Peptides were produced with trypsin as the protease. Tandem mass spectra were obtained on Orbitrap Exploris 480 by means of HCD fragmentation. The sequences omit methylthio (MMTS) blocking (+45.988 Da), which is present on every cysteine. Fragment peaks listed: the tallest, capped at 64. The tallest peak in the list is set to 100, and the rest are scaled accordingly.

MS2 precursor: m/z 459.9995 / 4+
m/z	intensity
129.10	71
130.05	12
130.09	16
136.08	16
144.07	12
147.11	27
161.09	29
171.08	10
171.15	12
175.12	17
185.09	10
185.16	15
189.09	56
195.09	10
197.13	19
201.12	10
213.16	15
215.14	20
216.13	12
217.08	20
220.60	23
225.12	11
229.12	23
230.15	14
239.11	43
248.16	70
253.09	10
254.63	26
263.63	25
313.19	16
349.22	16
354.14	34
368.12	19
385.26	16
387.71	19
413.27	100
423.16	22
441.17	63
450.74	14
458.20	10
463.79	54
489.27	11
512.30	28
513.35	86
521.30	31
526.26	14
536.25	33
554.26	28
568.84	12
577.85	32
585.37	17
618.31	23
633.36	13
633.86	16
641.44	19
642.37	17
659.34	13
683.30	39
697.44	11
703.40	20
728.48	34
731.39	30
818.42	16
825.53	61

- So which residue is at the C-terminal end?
  The residue is lysine (K).

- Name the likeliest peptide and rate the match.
  THDSIELDTPSKPLRK (prob. 99%)

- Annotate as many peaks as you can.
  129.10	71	y1-18
130.05	12	unknown
130.09	16	y1-17
136.08	16	unknown
144.07	12	unknown
147.11	27	y1
161.09	29	unknown
171.08	10	unknown
171.15	12	unknown
175.12	17	unknown
185.09	10	int. PS
185.16	15	unknown
189.09	56	int. DT-28
195.09	10	unknown
197.13	19	unknown
201.12	10	int. SI
213.16	15	unknown
215.14	20	unknown
216.13	12	int. SK
217.08	20	int. DT
220.60	23	unknown
225.12	11	unknown
229.12	23	int. LD
230.15	14	unknown
239.11	43	b2
248.16	70	unknown
253.09	10	int. HD
254.63	26	unknown
263.63	25	unknown
313.19	16	int. PSK
349.22	16	unknown
354.14	34	b3
368.12	19	unknown
385.26	16	unknown
387.71	19	unknown
413.27	100	y7^2+
423.16	22	b4-18
441.17	63	b4
450.74	14	unknown
458.20	10	unknown
463.79	54	y8^2+
489.27	11	unknown
512.30	28	y9-18^2+
513.35	86	y4
521.30	31	y9^2+
526.26	14	a5
536.25	33	b5-18
554.26	28	b5
568.84	12	y10-18^2+
577.85	32	y10^2+
585.37	17	unknown
618.31	23	unknown
633.36	13	y11-18^2+
633.86	16	y11-18^2+ isotope
641.44	19	y5
642.37	17	y11^2+
659.34	13	unknown
683.30	39	b6
697.44	11	unknown
703.40	20	unknown
728.48	34	y6
731.39	30	unknown
818.42	16	unknown
825.53	61	y7